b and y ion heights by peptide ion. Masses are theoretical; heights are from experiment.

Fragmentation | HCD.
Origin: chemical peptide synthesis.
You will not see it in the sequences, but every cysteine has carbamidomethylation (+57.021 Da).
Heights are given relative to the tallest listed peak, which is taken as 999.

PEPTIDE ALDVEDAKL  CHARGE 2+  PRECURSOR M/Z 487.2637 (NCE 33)
mz: 132.102; I: 90; assignment: y(1),
mz: 185.128; I: 629; assignment: b(2),
mz: 260.197; I: 549; assignment: y(2),
mz: 300.155; I: 539; assignment: b(3),
mz: 331.234; I: 400; assignment: y(3),
mz: 337.690; I: 20; assignment: y(6)++,
mz: 399.224; I: 20; assignment: b(4),
mz: 446.261; I: 260; assignment: y(4),
mz: 575.304; I: 390; assignment: y(5),
mz: 643.293; I: 20; assignment: b(6),
mz: 674.372; I: 340; assignment: y(6),
mz: 789.399; I: 999; assignment: y(7),
mz: 902.483; I: 70; assignment: y(8)

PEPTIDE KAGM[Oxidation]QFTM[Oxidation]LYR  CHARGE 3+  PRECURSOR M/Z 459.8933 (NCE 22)
mz: 175.119; I: 122; assignment: y(1),
mz: 200.139; I: 24; assignment: b(2),
mz: 299.655; I: 134; assignment: y(4)++,
mz: 338.182; I: 244; assignment: y(2),
mz: 340.165; I: 110; assignment: b(6)++,
mz: 350.178; I: 231; assignment: y(5)++,
mz: 390.689; I: 329; assignment: b(7)++,
mz: 404.196; I: 73; assignment: b(4),
mz: 423.713; I: 110; assignment: y(6)++,
mz: 451.266; I: 585; assignment: y(3),
mz: 464.207; I: 37; assignment: b(8)++,
mz: 532.255; I: 658; assignment: b(5),
mz: 598.302; I: 999; assignment: y(4),
mz: 679.323; I: 231; assignment: b(6),
mz: 699.349; I: 877; assignment: y(5),
mz: 780.371; I: 110; assignment: b(7),
mz: 846.418; I: 122; assignment: y(6),
mz: 927.406; I: 37; assignment: b(8)

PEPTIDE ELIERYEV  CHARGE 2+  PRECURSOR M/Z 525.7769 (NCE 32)
mz: 118.086; I: 200; assignment: y(1),
mz: 243.134; I: 280; assignment: b(2),
mz: 356.218; I: 10; assignment: b(3),
mz: 404.714; I: 40; assignment: y(6)++,
mz: 410.192; I: 10; assignment: y(3),
mz: 566.293; I: 300; assignment: y(4),
mz: 641.362; I: 30; assignment: b(5),
mz: 695.336; I: 929; assignment: y(5),
mz: 804.425; I: 30; assignment: b(6),
mz: 808.420; I: 999; assignment: y(6),
mz: 921.504; I: 50; assignment: y(7),
mz: 933.468; I: 70; assignment: b(7)

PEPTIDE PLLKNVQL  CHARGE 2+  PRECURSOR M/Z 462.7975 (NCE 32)
mz: 132.102; I: 599; assignment: y(1),
mz: 211.144; I: 999; assignment: b(2),
mz: 260.160; I: 210; assignment: y(2),
mz: 283.687; I: 30; assignment: b(5)++,
mz: 324.228; I: 360; assignment: b(3),
mz: 333.221; I: 270; assignment: b(6)++,
mz: 397.250; I: 170; assignment: b(7)++,
mz: 452.323; I: 180; assignment: b(4),
mz: 473.272; I: 40; assignment: y(4),
mz: 566.366; I: 360; assignment: b(5),
mz: 601.367; I: 380; assignment: y(5),
mz: 665.434; I: 470; assignment: b(6),
mz: 714.451; I: 749; assignment: y(6),
mz: 793.493; I: 130; assignment: b(7),
mz: 827.535; I: 330; assignment: y(7)

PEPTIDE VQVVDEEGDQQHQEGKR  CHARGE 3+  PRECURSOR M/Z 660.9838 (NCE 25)
mz: 175.119; I: 20; assignment: y(1),
mz: 228.134; I: 500; assignment: b(2),
mz: 327.203; I: 170; assignment: b(3),
mz: 360.235; I: 10; assignment: y(3),
mz: 426.271; I: 30; assignment: b(4),
mz: 505.760; I: 10; assignment: y(8)++,
mz: 591.784; I: 40; assignment: y(10)++,
mz: 656.305; I: 50; assignment: y(11)++,
mz: 720.827; I: 80; assignment: y(12)++,
mz: 754.395; I: 10; assignment: y(6),
mz: 778.340; I: 270; assignment: y(13)++,
mz: 827.874; I: 519; assignment: y(14)++,
mz: 877.409; I: 999; assignment: y(15)++,
mz: 941.438; I: 30; assignment: y(16)++

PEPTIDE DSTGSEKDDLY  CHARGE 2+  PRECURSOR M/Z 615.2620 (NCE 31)
mz: 182.081; I: 999; assignment: y(1),
mz: 203.066; I: 140; assignment: b(2),
mz: 295.165; I: 60; assignment: y(2),
mz: 361.135; I: 20; assignment: b(4),
mz: 435.198; I: 20; assignment: y(7)++,
mz: 514.233; I: 20; assignment: y(9)++,
mz: 577.210; I: 20; assignment: b(6),
mz: 653.314; I: 60; assignment: y(5),
mz: 705.305; I: 20; assignment: b(7),
mz: 782.357; I: 70; assignment: y(6),
mz: 820.332; I: 70; assignment: b(8),
mz: 869.389; I: 100; assignment: y(7),
mz: 926.410; I: 260; assignment: y(8),
mz: 935.359; I: 529; assignment: b(9),
mz: 1027.458; I: 100; assignment: y(9),
mz: 1048.443; I: 230; assignment: b(10)

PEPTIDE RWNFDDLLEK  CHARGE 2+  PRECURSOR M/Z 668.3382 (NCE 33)
mz: 147.113; I: 350; assignment: y(1),
mz: 276.155; I: 270; assignment: y(2),
mz: 389.239; I: 120; assignment: y(3),
mz: 417.680; I: 40; assignment: b(6)++,
mz: 457.231; I: 60; assignment: b(3),
mz: 502.324; I: 100; assignment: y(4),
mz: 604.299; I: 40; assignment: b(4),
mz: 617.350; I: 60; assignment: y(5),
mz: 719.326; I: 200; assignment: b(5),
mz: 834.353; I: 999; assignment: b(6),
mz: 879.446; I: 30; assignment: y(7),
mz: 947.437; I: 649; assignment: b(7),
mz: 1060.521; I: 440; assignment: b(8),
mz: 1179.568; I: 20; assignment: y(9),
mz: 1189.564; I: 260; assignment: b(9)

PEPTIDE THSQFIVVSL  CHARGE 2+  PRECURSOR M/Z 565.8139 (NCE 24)
mz: 132.102; I: 120; assignment: y(1),
mz: 219.134; I: 939; assignment: y(2),
mz: 239.114; I: 20; assignment: b(2),
mz: 318.202; I: 200; assignment: y(3),
mz: 357.682; I: 120; assignment: b(6)++,
mz: 407.216; I: 410; assignment: b(7)++,
mz: 417.271; I: 50; assignment: y(4),
mz: 454.204; I: 10; assignment: b(4),
mz: 456.751; I: 280; assignment: b(8)++,
mz: 500.267; I: 180; assignment: b(9)++,
mz: 601.273; I: 110; assignment: b(5),
mz: 714.357; I: 440; assignment: b(6),
mz: 813.425; I: 999; assignment: b(7),
mz: 912.494; I: 859; assignment: b(8),
mz: 999.526; I: 120; assignment: b(9)

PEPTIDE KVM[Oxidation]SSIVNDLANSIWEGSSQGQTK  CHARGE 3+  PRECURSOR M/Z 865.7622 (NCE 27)
mz: 147.113; I: 70; assignment: y(1),
mz: 248.160; I: 120; assignment: y(2),
mz: 375.206; I: 60; assignment: b(3),
mz: 376.219; I: 30; assignment: y(3),
mz: 433.241; I: 210; assignment: y(4),
mz: 495.750; I: 90; assignment: b(9)++,
mz: 549.270; I: 40; assignment: b(5),
mz: 552.292; I: 80; assignment: b(10)++,
mz: 554.257; I: 120; assignment: y(10)++,
mz: 561.299; I: 50; assignment: y(5),
mz: 587.810; I: 120; assignment: b(11)++,
mz: 644.832; I: 30; assignment: b(12)++,
mz: 648.331; I: 170; assignment: y(6),
mz: 662.354; I: 110; assignment: b(6),
mz: 688.348; I: 360; assignment: b(13)++,
mz: 711.336; I: 30; assignment: y(13)++,
mz: 735.363; I: 150; assignment: y(7),
mz: 761.423; I: 150; assignment: b(7),
mz: 792.385; I: 819; assignment: y(8),
mz: 837.930; I: 100; assignment: b(15)++,
mz: 875.466; I: 60; assignment: b(8),
mz: 902.451; I: 30; assignment: b(16)++,
mz: 921.427; I: 430; assignment: y(9),
mz: 990.492; I: 330; assignment: b(9),
mz: 1103.577; I: 160; assignment: b(10),
mz: 1107.506; I: 999; assignment: y(10),
mz: 1174.614; I: 180; assignment: b(11),
mz: 1220.591; I: 120; assignment: y(11),
mz: 1288.657; I: 50; assignment: b(12),
mz: 1307.623; I: 60; assignment: y(12),
mz: 1375.689; I: 100; assignment: b(13),
mz: 1421.666; I: 70; assignment: y(13),
mz: 1488.773; I: 90; assignment: b(14)

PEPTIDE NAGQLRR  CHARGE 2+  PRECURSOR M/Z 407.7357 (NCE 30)
mz: 175.119; I: 999; assignment: y(1),
mz: 186.087; I: 542; assignment: b(2),
mz: 243.109; I: 96; assignment: b(3),
mz: 286.685; I: 42; assignment: y(4)++,
mz: 315.196; I: 276; assignment: y(5)++,
mz: 350.714; I: 446; assignment: y(6)++,
mz: 371.167; I: 74; assignment: b(4),
mz: 444.304; I: 85; assignment: y(3),
mz: 484.251; I: 53; assignment: b(5),
mz: 572.363; I: 42; assignment: y(4),
mz: 629.384; I: 266; assignment: y(5),
mz: 640.353; I: 330; assignment: b(6)

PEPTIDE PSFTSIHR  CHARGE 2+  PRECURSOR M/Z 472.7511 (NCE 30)
mz: 175.119; I: 190; assignment: y(1),
mz: 185.092; I: 280; assignment: b(2),
mz: 307.174; I: 20; assignment: y(5)++,
mz: 312.178; I: 90; assignment: y(2),
mz: 332.160; I: 40; assignment: b(3),
mz: 380.709; I: 50; assignment: y(6)++,
mz: 424.225; I: 70; assignment: y(7)++,
mz: 425.262; I: 70; assignment: y(3),
mz: 433.208; I: 20; assignment: b(4),
mz: 512.294; I: 280; assignment: y(4),
mz: 613.342; I: 509; assignment: y(5),
mz: 760.410; I: 689; assignment: y(6),
mz: 847.442; I: 999; assignment: y(7)

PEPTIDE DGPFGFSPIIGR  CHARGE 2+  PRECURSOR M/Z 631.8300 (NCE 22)
mz: 175.119; I: 20; assignment: y(1),
mz: 232.140; I: 220; assignment: y(2),
mz: 270.108; I: 160; assignment: b(3),
mz: 345.224; I: 70; assignment: y(3),
mz: 417.177; I: 150; assignment: b(4),
mz: 474.198; I: 240; assignment: b(5),
mz: 545.806; I: 999; assignment: y(10)++,
mz: 555.361; I: 400; assignment: y(5),
mz: 574.317; I: 140; assignment: y(11)++,
mz: 621.267; I: 330; assignment: b(6),
mz: 642.393; I: 699; assignment: y(6),
mz: 708.299; I: 160; assignment: b(7),
mz: 789.462; I: 490; assignment: y(7),
mz: 846.483; I: 889; assignment: y(8),
mz: 918.436; I: 40; assignment: b(9),
mz: 993.552; I: 150; assignment: y(9),
mz: 1031.520; I: 120; assignment: b(10)

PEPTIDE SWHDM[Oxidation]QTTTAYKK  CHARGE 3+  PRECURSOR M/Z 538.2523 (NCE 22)
mz: 147.113; I: 60; assignment: y(1),
mz: 255.158; I: 10; assignment: y(4)++,
mz: 274.119; I: 280; assignment: b(2),
mz: 275.208; I: 30; assignment: y(2),
mz: 305.682; I: 100; assignment: y(5)++,
mz: 337.124; I: 20; assignment: b(5)++,
mz: 356.205; I: 100; assignment: y(6)++,
mz: 401.153; I: 90; assignment: b(6)++,
mz: 406.729; I: 70; assignment: y(7)++,
mz: 411.178; I: 90; assignment: b(3),
mz: 438.271; I: 70; assignment: y(3),
mz: 451.677; I: 250; assignment: b(7)++,
mz: 470.759; I: 20; assignment: y(8)++,
mz: 502.201; I: 60; assignment: b(8)++,
mz: 509.308; I: 150; assignment: y(4),
mz: 601.790; I: 190; assignment: y(10)++,
mz: 610.356; I: 420; assignment: y(5),
mz: 670.319; I: 999; assignment: y(11)++,
mz: 673.240; I: 40; assignment: b(5),
mz: 711.404; I: 350; assignment: y(6),
mz: 733.822; I: 20; assignment: b(12)++,
mz: 763.359; I: 20; assignment: y(12)++,
mz: 801.298; I: 50; assignment: b(6),
mz: 812.451; I: 100; assignment: y(7),
mz: 902.346; I: 30; assignment: b(7),
mz: 1003.394; I: 20; assignment: b(8),
mz: 1338.542; I: 20; assignment: b(11)